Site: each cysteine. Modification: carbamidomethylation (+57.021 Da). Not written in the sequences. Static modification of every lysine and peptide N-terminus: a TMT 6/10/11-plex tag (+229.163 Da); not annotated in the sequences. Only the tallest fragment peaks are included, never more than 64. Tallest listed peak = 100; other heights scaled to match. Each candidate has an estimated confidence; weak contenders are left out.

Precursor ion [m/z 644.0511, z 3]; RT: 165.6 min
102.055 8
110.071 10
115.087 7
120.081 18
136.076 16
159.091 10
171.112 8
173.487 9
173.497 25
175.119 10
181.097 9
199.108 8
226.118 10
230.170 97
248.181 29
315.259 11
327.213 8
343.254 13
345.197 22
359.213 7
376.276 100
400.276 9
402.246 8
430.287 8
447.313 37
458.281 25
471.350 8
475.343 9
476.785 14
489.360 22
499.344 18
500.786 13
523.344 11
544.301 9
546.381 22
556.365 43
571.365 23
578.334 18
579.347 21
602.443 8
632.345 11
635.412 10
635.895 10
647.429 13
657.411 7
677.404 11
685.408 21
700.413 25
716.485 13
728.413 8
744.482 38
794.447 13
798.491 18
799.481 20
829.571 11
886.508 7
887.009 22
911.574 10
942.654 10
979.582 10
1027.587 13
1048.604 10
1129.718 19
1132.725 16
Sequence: IGVGPPLDSVPTVAK and a sodium ion in place of a proton (+21.982 Da), position not fixed by the fragments
Estimated confidence: very likely
Not ruled out: nothing close
Fragment ions:
102.055 8 none
110.071 10 none
115.087 7 none
120.081 18 none
136.076 16 none
159.091 10 none
171.112 8 none
173.487 9 none
173.497 25 none
175.119 10 none
181.097 9 none
199.108 8 none
226.118 10 none
230.170 97 whole tag
248.181 29 none
315.259 11 a1
327.213 8 none
343.254 13 b1
345.197 22 none
359.213 7 none
376.276 100 y1
400.276 9 b2
402.246 8 none
430.287 8 y2-NH3
447.313 37 y2
458.281 25 none
471.350 8 a3
475.343 9 none
476.785 14 none
489.360 22 none
499.344 18 b3
500.786 13 none
523.344 11 none
544.301 9 none
546.381 22 y3
556.365 43 b4
571.365 23 none
578.334 18 none
579.347 21 none
602.443 8 none
632.345 11 none
635.412 10 b5-H2O
635.895 10 none
647.429 13 y4
657.411 7 none
677.404 11 none
685.408 21 none
700.413 25 none
716.485 13 none
728.413 8 none
744.482 38 y5
794.447 13 y14^2
798.491 18 none
799.481 20 none
829.571 11 none
886.508 7 none
887.009 22 none
911.574 10 none
942.654 10 none
979.582 10 none
1027.587 13 none
1048.604 10 none
1129.718 19 none
1132.725 16 none

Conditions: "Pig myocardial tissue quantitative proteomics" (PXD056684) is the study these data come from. Organism of origin: Sus scrofa domesticus. The sample: strain: Large White; material: myocardial tissue. Cleavage enzyme: trypsin. The measurements used Orbitrap Fusion as the mass spectrometer and HCD for fragmentation.